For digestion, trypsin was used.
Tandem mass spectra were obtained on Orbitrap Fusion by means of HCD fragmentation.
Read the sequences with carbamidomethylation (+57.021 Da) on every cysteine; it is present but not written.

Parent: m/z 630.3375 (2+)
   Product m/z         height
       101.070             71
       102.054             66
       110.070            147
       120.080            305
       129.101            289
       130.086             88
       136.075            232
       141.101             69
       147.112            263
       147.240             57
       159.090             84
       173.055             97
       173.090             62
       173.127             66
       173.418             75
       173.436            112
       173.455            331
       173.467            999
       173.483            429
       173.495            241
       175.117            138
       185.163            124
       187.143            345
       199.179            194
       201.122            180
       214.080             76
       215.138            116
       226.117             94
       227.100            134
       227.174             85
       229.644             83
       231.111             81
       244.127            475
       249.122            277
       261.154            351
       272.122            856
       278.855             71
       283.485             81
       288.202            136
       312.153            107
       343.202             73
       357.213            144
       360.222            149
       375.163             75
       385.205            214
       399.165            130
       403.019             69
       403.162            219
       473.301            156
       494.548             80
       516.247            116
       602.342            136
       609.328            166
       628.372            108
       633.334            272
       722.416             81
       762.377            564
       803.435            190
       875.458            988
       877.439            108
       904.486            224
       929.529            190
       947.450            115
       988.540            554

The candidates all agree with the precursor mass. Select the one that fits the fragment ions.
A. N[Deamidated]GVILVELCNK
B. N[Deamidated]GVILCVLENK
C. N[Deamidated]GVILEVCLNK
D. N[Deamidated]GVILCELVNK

The answer is D. Matching the b and y ions to the spectrum gives 8 for A, 9 for B, 9 for C and 11 for D.

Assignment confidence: confident
Labelled peaks:
147.112 y1
261.154 y2
360.222 y3
473.301 y4
602.342 y5
762.377 y6
875.458 y7
988.540 y8
173.055 b2
272.122 b3
385.205 b4
129.101 y1-H2O
130.086 y1-NH3
244.127 a3
357.213 a4
403.162 LCE internal
516.247 ILCE internal
102.054 imm E